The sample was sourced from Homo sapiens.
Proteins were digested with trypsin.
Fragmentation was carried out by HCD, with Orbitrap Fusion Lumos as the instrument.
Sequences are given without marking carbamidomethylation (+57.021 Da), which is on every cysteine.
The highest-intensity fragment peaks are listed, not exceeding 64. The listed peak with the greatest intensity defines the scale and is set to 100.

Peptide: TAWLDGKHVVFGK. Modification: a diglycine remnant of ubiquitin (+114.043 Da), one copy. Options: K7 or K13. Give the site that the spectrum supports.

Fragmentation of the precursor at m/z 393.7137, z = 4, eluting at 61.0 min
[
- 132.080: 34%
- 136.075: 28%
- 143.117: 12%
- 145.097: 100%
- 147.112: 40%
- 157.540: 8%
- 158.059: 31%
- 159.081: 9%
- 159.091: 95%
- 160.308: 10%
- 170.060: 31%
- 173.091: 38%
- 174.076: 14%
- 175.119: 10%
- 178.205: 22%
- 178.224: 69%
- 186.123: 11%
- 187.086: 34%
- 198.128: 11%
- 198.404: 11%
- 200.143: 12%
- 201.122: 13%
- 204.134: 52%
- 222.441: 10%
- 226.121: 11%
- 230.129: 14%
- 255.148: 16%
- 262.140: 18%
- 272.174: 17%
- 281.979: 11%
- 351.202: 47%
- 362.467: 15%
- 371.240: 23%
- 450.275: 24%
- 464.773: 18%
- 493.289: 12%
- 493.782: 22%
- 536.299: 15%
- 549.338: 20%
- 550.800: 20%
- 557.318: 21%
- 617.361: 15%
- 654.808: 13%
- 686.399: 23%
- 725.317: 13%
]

The residue carrying it is K7: TAWLDGK[+114.0429]HVVFGK. y1 at 147.112, y2 at 204.134 and y3 at 351.202 can be matched with the modification on K7, but not with it on K13.

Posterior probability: 0.99
Identified fragments:
a2 145.097
y1 147.112
W immonium 159.091
b2 173.091
y2-H2O 186.123
y2 204.134
y3 351.202
y4 450.275
y7 2+ 464.773
y8 2+ 493.289
y5 549.338
y9 2+ 550.800
y6 686.399